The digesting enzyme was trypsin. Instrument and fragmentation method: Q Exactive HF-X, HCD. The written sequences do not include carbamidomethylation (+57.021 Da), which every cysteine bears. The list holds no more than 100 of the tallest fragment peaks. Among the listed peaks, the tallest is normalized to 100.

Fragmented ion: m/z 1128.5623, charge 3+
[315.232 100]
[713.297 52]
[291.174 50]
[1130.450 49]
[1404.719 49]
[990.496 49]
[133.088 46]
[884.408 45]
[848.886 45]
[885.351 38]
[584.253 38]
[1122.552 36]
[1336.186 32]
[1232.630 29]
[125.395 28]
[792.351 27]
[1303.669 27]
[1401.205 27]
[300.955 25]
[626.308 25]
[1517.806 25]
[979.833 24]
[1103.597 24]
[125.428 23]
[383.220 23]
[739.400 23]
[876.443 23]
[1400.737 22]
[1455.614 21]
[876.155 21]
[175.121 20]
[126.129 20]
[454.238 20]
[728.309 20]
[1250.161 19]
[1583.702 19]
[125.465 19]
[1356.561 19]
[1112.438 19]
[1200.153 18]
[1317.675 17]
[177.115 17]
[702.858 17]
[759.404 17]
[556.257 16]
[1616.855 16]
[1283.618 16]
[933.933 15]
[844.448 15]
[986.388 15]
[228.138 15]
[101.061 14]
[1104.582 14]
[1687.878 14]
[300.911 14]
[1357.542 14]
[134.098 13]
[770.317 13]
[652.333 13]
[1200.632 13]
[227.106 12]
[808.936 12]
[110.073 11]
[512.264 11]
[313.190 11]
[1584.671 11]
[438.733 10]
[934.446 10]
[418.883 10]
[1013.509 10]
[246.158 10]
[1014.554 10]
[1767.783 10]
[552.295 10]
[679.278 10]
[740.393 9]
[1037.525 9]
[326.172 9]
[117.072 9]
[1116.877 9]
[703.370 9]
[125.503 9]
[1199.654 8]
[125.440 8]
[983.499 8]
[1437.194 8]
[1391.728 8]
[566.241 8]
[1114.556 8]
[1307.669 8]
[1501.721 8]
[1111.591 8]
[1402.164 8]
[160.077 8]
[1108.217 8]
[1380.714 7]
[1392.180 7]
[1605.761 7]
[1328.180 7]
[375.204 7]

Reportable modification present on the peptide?
Yes, cyclisation to pyroglutamate on the N-terminus.

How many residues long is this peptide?
Residues: 31.

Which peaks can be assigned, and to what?
175.121 is y1 +R | 246.158 is y2 +A | 383.220 is y3 +H | 512.264 is y4 +E | 626.308 is y5 +N | 739.400 is y6 +L | 876.443 is y7 +H | 438.733 is y7(2+) | 990.496 is y8 +N | 1103.597 is y9 +I | 552.295 is y9(2+) | 1232.630 is y10 +E | 1303.669 is y11 +A | 652.333 is y11(2+) | 1404.719 is y12 +T | 702.858 is y12(2+) | 1517.806 is y13 +L | 759.404 is y13(2+) | 1616.855 is y14 +V | 808.936 is y14(2+) | 1687.878 is y15 +A | 844.448 is y15(2+) | 1014.554 is y18(2+) +VQI | 1199.654 is y22(2+) | 1250.161 is y23(2+) +T | 1307.669 is y24(2+) +D | 1336.186 is y25(2+) +G | 1400.737 is y26(2+) +E | 1013.509 is y28(3+) +TH | 584.253 is b5 | 713.297 is b6 +E | 770.317 is b7 +G | 885.351 is b8 +D | 986.388 is b9 +T | 1130.450 is b11 +GS | 1356.561 is b13 +PE | 1455.614 is b14 +V | 728.309 is b14(2+) | 1583.702 is b15 +Q | 792.351 is b15(2+) | 848.886 is b16(2+) +I | 1767.783 is b17 +A | 884.408 is b17(2+) | 933.933 is b18(2+) +V | 1391.728 is y26-H2O(2+) | 1392.180 is y26-NH3(2+) | 566.241 is b5-H2O | 1112.438 is b11-H2O | 556.257 is a5 | 1122.552 is precursor-H2O(3+) | 227.106 is int. PE | 228.138 is int. VQ | 313.190 is int. QIA | 326.172 is int. PEV | 110.073 is immonium H | 1200.153 is y22(2+) 13C

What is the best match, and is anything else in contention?
(pyro)-QYATHEGDTGSPEVQIAVLTAEINHLNEHAR
Reliability: 0.99